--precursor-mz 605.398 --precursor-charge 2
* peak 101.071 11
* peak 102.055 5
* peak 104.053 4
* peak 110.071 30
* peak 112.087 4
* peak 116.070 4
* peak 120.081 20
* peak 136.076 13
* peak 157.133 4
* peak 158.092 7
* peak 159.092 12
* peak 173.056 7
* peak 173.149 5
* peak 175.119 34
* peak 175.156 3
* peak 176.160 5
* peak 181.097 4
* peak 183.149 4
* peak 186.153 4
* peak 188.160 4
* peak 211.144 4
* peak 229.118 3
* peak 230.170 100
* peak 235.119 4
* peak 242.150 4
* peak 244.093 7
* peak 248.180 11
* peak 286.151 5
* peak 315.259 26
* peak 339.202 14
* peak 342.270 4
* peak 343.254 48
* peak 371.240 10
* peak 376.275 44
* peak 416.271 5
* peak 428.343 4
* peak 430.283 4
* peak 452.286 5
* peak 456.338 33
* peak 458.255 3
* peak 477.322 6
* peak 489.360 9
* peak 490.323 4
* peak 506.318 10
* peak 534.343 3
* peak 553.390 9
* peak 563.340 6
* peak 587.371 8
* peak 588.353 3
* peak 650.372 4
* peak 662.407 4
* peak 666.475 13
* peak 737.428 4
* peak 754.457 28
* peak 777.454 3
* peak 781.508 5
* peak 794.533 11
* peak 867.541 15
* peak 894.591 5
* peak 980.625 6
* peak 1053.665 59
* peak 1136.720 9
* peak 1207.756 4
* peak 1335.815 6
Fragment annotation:
175.12,y1
754.46,y6
867.54,y7
343.25,b1
456.34,b2
553.39,b3
666.48,b4
794.53,b5
158.09,y1-NH3
286.15,y2-NH3
737.43,y6-NH3
315.26,a1
428.34,a2
339.20,int PLQ
452.29,int IPLQ
101.07,imm. Q
112.09,imm. R-NH3
230.17,intact tag
Leading candidate: [TMT6plex]-IIPLQLQR, very strong
Modifications: a TMT 6/10/11-plex tag on the N-terminus | Elemental formula: C53[13C]4H101N14[15N]O13 | Calculated mass: 1208.7808 Da | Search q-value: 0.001 | From protein: Ubiquitin carboxyl-terminal hydrolase 40 (USP40, Q9NVE5) | Protein positions: 92-99 | Stretches of unproven order: L6-Q7

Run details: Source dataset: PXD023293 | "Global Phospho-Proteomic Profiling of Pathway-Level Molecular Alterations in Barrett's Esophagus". The sample originates from Homo sapiens. Sample details: material: esophageal biopsy; multiplexed: Barrett's esophagus, paired adjacent normal and non-Barrett's control biopsies. The digestion used trypsin. What were the spectra measured on? Q Exactive HF-X. Fragments with a clear isotope pattern were recalculated as singly charged ions.